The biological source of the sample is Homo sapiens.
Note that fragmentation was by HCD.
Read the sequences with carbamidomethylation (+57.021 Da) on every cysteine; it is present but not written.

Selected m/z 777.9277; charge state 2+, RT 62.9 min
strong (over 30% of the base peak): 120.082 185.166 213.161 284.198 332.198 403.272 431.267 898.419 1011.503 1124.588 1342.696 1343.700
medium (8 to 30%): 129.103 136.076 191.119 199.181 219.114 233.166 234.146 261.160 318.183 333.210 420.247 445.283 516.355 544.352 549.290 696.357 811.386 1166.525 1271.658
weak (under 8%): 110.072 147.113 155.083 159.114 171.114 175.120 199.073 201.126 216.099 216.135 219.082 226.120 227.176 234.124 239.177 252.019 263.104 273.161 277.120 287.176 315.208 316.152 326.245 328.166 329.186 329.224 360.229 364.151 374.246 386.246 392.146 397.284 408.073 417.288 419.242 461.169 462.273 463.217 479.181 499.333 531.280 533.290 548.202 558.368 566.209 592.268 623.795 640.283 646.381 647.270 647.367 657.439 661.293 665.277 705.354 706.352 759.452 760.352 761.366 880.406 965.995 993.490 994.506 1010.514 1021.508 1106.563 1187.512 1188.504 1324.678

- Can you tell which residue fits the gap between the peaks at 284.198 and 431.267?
  The gap comes to 147.069. The residue that fits is phenylalanine (F), residue mass 147.068.

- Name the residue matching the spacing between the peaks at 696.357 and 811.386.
  The gap is 115.029, which matches aspartate (D), residue mass 115.027.

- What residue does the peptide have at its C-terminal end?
  Lysine, symbol K.

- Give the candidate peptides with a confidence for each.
  LVAFIISDFESVSK
Probability: 99%

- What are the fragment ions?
  147.113 → y1
234.146 → y2
420.247 → y4
549.290 → y5
696.357 → y6
811.386 → y7
898.419 → y8
1011.503 → y9
1124.588 → y10
1271.658 → y11
1342.696 → y12
213.161 → b2
284.198 → b3
431.267 → b4
544.352 → b5
657.439 → b6
129.103 → y1-H2O
216.135 → y2-H2O
315.208 → y3-H2O
531.280 → y5-H2O
880.406 → y8-H2O
993.490 → y9-H2O
1324.678 → y12-H2O
185.166 → a2
403.272 → a4
516.355 → a5
171.114 → int(VA)
191.119 → int(AF-CO)
199.181 → int(II-CO)
201.126 → int(IS)
219.114 → int(AF)
227.176 → int(II)
233.166 → int(FI-CO)
261.160 → int(FI)
263.104 → int(DF)
277.120 → int(FE)
316.152 → int(ISD)
318.183 → int(VAF)
332.198 → int(AFI)
364.151 → int(FES)
374.246 → int(FII)
392.146 → int(DFE)
445.283 → int(AFII)
479.181 → int(SDFE)
120.082 → Imm-F
1343.700 → y12 M+1

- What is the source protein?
  Endoplasmic reticulum aminopeptidase 1 (ERAP1, Q9NZ08), residues 246 to 259.

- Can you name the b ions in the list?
  b2, b3, b4, b5 and b6.